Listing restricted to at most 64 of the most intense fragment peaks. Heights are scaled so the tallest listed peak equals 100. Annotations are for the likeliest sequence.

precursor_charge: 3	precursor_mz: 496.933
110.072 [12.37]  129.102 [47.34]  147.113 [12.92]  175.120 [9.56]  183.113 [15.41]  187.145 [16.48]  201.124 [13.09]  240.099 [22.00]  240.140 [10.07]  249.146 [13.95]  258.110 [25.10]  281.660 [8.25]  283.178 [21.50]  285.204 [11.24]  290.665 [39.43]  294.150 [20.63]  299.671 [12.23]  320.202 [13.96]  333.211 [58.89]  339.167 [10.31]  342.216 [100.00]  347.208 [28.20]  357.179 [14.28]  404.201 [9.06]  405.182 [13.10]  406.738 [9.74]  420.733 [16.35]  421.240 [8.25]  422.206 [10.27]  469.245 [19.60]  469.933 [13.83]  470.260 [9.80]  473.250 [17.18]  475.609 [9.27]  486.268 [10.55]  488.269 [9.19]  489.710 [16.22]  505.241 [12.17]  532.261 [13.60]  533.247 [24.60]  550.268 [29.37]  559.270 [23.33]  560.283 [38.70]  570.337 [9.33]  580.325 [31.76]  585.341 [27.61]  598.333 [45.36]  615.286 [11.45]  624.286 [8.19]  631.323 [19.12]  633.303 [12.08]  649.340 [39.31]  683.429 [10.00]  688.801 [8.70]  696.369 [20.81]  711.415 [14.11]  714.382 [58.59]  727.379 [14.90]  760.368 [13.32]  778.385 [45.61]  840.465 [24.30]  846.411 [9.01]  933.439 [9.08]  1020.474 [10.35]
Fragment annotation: 147.113 [y1+ +K], 294.150 [y2+ +M(+15.99)], 422.206 [y3+ +Q], 550.268 [y4+ +Q], 649.340 [y5+ +V], 778.385 [y6+ +E], 285.204 [b2+ +RK], 249.146 [b4++ +PD], 598.333 [b5+ +T], 299.671 [b5++], 711.415 [b6+ +I], 840.465 [b7+ +E], 420.733 [b7++], 470.260 [b8++ +V], 129.102 [y1-H2O+], 404.201 [y3-H2O+], 405.182 [y3-NH3+], 486.268 [y4-CH4SO+], 532.261 [y4-H2O+], 533.247 [y4-NH3+], 585.341 [y5-CH4SO+], 714.382 [y6-CH4SO+], 760.368 [y6-H2O+], 240.140 [b4-H2O++], 580.325 [b5-H2O+], 290.665 [b5-H2O++], 347.208 [b6-H2O++], 570.337 [a5+], 339.167 [EVQ-H2O internal], 357.179 [EVQ internal]
Best candidate: RKPDTIEVQQM(+15.99)K
ID confidence: 99%
Next best: -
Monoisotopic mass: 1487.7766 Da
Cleavages seen: 9 of 11
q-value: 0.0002
Measured neutral mass: 1487.777 Da
Residues whose order the peaks leave open: R1-K2, P3-D4

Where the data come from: The sample is from Homo sapiens. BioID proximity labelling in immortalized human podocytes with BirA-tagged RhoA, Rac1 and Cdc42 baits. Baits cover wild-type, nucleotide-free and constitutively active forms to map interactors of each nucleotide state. Sample details: material: immortalized podocytes, streptavidin pulldown; treatment: BioID bait Rac1; genotype: wild type. Proteolytic enzyme: trypsin. Source instrument: Orbitrap Fusion.